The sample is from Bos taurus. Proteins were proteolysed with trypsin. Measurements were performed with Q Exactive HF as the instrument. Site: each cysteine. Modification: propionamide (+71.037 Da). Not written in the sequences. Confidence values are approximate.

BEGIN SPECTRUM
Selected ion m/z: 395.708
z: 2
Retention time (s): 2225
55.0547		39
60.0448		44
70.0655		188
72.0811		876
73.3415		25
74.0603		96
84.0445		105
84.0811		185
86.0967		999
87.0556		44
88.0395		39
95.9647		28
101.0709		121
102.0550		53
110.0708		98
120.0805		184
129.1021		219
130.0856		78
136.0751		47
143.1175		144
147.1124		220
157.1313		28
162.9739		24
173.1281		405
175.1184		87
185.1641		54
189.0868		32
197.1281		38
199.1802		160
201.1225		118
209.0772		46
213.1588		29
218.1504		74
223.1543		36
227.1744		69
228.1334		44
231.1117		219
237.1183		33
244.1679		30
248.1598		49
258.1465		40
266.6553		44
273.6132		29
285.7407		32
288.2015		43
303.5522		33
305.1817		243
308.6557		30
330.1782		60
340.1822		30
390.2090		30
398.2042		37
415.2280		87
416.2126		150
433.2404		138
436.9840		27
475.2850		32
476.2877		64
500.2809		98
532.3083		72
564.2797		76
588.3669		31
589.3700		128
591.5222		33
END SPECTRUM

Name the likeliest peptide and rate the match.
1. [-17.0265]-QFVQSAK (firm)

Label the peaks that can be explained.
147.1124 y1 +K | 218.1504 y2 +A | 305.1817 y3 +S | 433.2404 y4 +Q | 532.3083 y5 +V | 266.6553 y5++ | 129.1021 y1-H2O | 130.0856 y1-NH3 | 201.1225 y2-NH3 | 415.2280 y4-H2O | 416.2126 y4-NH3 | 258.1465 y5-NH3++ | 84.0445 a1 | 231.1117 a2 | 330.1782 a3 | 60.0448 immonium S | 72.0811 immonium V | 84.0811 immonium K-NH3 | 101.0709 immonium Q | 120.0805 immonium F